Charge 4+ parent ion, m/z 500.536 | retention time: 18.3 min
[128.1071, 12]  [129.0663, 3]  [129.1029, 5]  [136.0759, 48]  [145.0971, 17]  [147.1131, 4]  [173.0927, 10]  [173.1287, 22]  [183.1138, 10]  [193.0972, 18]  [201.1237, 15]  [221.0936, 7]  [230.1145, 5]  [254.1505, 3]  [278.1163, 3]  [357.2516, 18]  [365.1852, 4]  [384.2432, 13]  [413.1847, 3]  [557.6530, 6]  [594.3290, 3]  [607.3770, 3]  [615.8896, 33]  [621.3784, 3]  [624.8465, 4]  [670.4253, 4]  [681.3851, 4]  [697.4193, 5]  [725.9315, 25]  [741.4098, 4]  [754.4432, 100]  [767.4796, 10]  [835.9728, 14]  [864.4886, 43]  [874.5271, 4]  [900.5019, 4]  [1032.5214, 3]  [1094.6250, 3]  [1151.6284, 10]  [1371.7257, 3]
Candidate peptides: {"VTAGYGGYPRPLPGGAKPIK": "confident"}
Modified residues: none
Chemical formula: C93H147N25O24
Intensity explained: 87%
Cleavages seen: 11 of 19
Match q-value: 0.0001
Source protein: Large ribosomal subunit protein eL42 (rpl44e, Q6LWK0)
Protein positions: 43-62
Organism: Methanococcus maripaludis
Order taken from the database: V1-T2, P9-L12, G14-K17, P18-I19
Fragment matches: {"129.0663": "int. AG", "129.1029": "y1-H2O", "136.0759": "Y immonium", "145.0971": "int. TA-CO", "147.1131": "y1", "173.0927": "int. TA", "173.1287": "a2", "183.1138": "b2-H2O", "193.0972": "int. GY-CO", "201.1237": "b2", "221.0936": "int. GY", "230.1145": "int. TAG", "254.1505": "b3-H2O", "278.1163": "int. GYG", "357.2516": "y3", "384.2432": "y8²⁺", "557.6530": "y16³⁺", "607.3770": "y12-NH3²⁺", "615.8896": "y12²⁺", "670.4253": "y7", "697.4193": "y13²⁺", "725.9315": "y14²⁺", "754.4432": "y15²⁺", "767.4796": "y8", "835.9728": "y16²⁺", "864.4886": "y17²⁺"}

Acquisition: Species in the dataset: Nitratidesulfovibrio vulgaris str. Hildenborough and Methanococcus maripaludis S2. Protease for the digest: trypsin. Instrument: Orbitrap Exploris 480; fragmentation: HCD.